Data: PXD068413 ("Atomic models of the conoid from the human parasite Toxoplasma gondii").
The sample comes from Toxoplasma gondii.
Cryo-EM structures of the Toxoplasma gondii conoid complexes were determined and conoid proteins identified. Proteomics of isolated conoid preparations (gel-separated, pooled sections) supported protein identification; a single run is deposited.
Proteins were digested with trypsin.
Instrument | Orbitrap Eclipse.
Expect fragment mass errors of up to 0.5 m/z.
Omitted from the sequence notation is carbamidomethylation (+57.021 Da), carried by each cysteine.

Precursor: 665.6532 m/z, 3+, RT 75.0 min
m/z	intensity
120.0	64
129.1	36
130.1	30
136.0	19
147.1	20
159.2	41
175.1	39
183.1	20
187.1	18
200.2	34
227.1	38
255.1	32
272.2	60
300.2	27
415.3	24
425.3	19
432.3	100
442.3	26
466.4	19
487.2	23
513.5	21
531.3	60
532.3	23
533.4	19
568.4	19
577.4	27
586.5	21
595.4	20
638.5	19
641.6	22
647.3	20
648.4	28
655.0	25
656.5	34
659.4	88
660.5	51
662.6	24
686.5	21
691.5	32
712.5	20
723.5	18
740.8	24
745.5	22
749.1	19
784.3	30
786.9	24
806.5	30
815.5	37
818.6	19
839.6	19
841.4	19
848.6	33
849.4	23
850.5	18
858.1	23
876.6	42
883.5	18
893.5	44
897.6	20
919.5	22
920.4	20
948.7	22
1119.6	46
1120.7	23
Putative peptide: WLGEKDFPESFQVPCR (prob. 98%)
Precursor error: +1.1 ppm | Bonds covered: 10 of 15 | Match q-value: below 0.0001 | Taxon: Toxoplasma gondii | Observed mass: 1993.938 Da | Order not shown by the fragments: W1-L2, G3-K5, D6-F7, P14-C15
Labelled peaks: 175.1 = y1 | 432.3 = y3 | 531.3 = y4 | 659.4 = y5 | 806.5 = y6 | 893.5 = y7 | 1119.6 = y9 | 691.5 = y11 2+ | 848.6 = y14 2+ | 300.2 = b2 | 876.6 = b7 | 487.2 = b8 2+ | 595.4 = b10 2+ | 415.3 = y3-NH3 | 839.6 = y14-H2O 2+ | 272.2 = a2 | 120.0 = imm. F | 159.2 = imm. W | 532.3 = y4 isotope | 1120.7 = y9 isotope